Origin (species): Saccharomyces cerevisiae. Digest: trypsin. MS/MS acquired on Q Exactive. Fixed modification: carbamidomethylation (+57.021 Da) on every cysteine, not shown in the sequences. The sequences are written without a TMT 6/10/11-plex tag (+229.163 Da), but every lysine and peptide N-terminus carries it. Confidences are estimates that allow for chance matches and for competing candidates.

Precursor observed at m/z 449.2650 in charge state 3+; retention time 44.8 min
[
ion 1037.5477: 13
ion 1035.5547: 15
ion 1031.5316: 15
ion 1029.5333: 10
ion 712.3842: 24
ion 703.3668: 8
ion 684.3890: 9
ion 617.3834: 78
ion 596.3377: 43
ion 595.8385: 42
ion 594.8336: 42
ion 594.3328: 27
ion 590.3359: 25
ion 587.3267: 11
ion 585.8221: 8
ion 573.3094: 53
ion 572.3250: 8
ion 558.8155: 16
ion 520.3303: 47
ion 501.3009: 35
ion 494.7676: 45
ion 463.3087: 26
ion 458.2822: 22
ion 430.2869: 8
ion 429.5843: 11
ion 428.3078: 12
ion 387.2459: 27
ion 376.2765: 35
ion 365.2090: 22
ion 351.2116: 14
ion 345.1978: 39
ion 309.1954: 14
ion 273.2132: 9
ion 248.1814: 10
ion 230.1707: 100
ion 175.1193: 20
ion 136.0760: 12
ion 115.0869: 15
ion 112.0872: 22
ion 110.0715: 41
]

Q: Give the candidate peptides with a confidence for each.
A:
1. DLDRPGSK, 0.99

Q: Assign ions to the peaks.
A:
| m/z | ion |
|---|---|
| 112.0872 | imm. R-NH3 |
| 230.1707 | tag ion |
| 309.1954 | y4^2 |
| 345.1978 | b1 |
| 365.2090 | b4^2 |
| 376.2765 | y1 |
| 387.2459 | y5^2 |
| 430.2869 | a2 |
| 458.2822 | b2 |
| 463.3087 | y2 |
| 501.3009 | y7^2 |
| 520.3303 | y3 |
| 573.3094 | b3 |
| 617.3834 | y4 |
| 712.3842 | b4-NH3 |

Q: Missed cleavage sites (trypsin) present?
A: No, none.

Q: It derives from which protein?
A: Large ribosomal subunit protein uL3 (RPL3, P14126), residues 59 to 66.

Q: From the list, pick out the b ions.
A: b1, b2, b3 and b4.

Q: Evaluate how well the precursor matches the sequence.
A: From the calculated m/z, 449.2662, an error of -2.6 ppm follows.